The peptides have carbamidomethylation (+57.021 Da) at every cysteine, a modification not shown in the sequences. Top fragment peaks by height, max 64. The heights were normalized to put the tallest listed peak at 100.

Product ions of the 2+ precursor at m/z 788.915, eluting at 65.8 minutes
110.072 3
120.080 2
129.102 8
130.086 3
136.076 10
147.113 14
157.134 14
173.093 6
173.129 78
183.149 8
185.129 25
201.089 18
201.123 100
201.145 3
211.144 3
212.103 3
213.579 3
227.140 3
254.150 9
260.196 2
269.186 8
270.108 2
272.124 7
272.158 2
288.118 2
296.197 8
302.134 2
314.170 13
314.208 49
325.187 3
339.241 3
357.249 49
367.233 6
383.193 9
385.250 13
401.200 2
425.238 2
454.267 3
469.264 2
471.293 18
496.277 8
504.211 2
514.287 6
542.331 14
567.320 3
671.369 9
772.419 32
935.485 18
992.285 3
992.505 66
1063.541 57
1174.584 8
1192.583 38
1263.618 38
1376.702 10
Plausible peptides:
  SLLAEAGYTEANPLK (0.99)
Modified residues: none; Calculated monoisotopic mass: 1575.8144 Da; Bond coverage: 13 of 14; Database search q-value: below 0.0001; Measured neutral mass: 1575.815 Da; Order not shown by the fragments: S1-L2
Peak labels: y1-H2O 129.10, y1-NH3 130.09, imm(Y) 136.08, y1 147.11, internal LA-CO 157.13, a2 173.13, internal PL-CO 183.15, internal LA 185.13, b2 201.12, internal PL 211.14, internal NP 212.10, y2 260.20, internal AEA 272.12, b3-H2O 296.20, internal TEA 302.13, internal LAE 314.17, b3 314.21, internal NPL 325.19, y3-H2O 339.24, y3 357.25, b4-H2O 367.23, y4-NH3 454.27, y4 471.29, b5-H2O 496.28, b5 514.29, y5 542.33, b6-H2O 567.32, y6 671.37, y7 772.42, y8 935.49, y9 992.51, y10 1063.54, y11-H2O 1174.58, y11 1192.58, y12 1263.62, y13 1376.70

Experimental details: In terms of species, the sample is from Microbacterium sp. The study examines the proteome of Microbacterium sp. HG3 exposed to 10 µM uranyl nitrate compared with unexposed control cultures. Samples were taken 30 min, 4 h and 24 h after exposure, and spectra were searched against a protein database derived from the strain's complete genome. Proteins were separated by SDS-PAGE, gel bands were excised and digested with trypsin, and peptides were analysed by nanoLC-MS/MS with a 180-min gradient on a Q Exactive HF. Enzyme used for proteolysis: trypsin. Recorded on Q Exactive HF.